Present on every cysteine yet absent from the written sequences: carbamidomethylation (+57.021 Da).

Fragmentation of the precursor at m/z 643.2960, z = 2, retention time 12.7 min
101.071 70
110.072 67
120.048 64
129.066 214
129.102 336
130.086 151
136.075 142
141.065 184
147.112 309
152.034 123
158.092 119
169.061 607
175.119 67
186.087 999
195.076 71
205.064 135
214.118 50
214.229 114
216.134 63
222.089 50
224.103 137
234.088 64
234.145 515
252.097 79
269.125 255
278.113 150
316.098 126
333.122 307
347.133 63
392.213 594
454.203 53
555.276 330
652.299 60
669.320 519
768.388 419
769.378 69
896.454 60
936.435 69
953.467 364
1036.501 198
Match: GQM[+15.9949]GQVNYSASK
Match confidence: firm, 99%
PTMs: oxidation on M3; Mass error: +0.5 ppm; Explained intensity: 84%; Cleavages seen: 9 of 11; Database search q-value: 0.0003; Measured neutral mass: 1284.577 Da
Annotation:
101.071 70 imm. Q
110.072 67 ?
120.048 64 ?
129.066 214 ?
129.102 336 y1-H2O
130.086 151 y1-NH3
136.075 142 imm. Y
141.065 184 ?
147.112 309 y1
152.034 123 ?
158.092 119 a2
169.061 607 b2-NH3
175.119 67 ?
186.087 999 b2
195.076 71 ?
205.064 135 int. M[+15.9949]G
214.118 50 int. VN
214.229 114 ?
216.134 63 y2-H2O
222.089 50 ?
224.103 137 ?
234.088 64 ?
234.145 515 y2
252.097 79 ?
269.125 255 b3-CH4SO
278.113 150 int. NY
316.098 126 b3-NH3
333.122 307 b3
347.133 63 ?
392.213 594 y4
454.203 53 b5-CH4SO
555.276 330 y5
652.299 60 y6-NH3
669.320 519 y6
768.388 419 y7
769.378 69 ?
896.454 60 y8
936.435 69 y9-NH3
953.467 364 y9
1036.501 198 y10-CH4SO

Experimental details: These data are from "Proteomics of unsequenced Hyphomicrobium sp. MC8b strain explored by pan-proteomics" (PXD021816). The analysed material came from Hyphomicrobium sp. MC8b. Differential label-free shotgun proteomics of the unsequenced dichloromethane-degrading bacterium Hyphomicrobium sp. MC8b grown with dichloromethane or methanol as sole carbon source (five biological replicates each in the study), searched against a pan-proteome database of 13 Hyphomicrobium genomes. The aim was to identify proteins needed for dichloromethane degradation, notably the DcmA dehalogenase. Sample conditions: strain: MC8b; material: cells; medium: mineral minimal medium; time: exponential phase; genome: PRJEB40967. Protein digestion was performed with trypsin. MS/MS acquired on Q Exactive HF.